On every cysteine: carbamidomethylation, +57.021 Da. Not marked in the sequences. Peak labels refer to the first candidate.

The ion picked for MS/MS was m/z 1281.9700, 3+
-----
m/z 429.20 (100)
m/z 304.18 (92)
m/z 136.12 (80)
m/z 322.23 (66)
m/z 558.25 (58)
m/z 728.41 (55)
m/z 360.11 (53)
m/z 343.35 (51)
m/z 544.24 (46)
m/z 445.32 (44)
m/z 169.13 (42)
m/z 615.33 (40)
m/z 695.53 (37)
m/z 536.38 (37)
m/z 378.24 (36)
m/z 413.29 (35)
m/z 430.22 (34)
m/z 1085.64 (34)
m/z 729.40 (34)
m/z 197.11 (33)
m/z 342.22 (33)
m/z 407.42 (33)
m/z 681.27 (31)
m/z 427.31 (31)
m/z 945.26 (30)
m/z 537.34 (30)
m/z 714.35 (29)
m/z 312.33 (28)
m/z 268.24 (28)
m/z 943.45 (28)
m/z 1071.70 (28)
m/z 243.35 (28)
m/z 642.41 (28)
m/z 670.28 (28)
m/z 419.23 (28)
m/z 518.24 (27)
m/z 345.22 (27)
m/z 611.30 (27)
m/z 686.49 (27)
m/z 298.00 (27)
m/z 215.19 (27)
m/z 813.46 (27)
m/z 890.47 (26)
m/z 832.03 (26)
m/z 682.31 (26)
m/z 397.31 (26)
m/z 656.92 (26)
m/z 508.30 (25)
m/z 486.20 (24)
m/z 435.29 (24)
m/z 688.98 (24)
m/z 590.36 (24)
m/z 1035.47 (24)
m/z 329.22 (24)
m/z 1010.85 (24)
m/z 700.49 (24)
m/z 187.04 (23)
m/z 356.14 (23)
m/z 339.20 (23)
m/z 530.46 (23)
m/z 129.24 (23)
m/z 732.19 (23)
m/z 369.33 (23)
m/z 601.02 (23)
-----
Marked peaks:
ion	m/z
imm(Y)	136.12
y2-NH3	187.04
y4 2+	215.19
b3	322.23
y4	429.20
y4 isotope	430.22
b4	435.29
b5-H2O	518.24
b5	536.38
y5	544.24
b6-H2O	615.33
y6	681.27
b7-H2O	714.35
b10	943.45
Top candidate: ASYITPVPGGVGPM[+15.9949]TVATLIENTLQACIEYHDPQGK
Certainty: 60%

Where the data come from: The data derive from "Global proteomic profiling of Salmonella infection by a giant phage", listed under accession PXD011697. The sample: organism: Salmonella enterica serovar Typhimurium; material: cells; medium: M9CA medium with glucose. Peptides were generated by digestion with trypsin. Measurements were performed with Orbitrap Fusion Lumos as the instrument. Fragment m/z values are accurate only to about 0.5.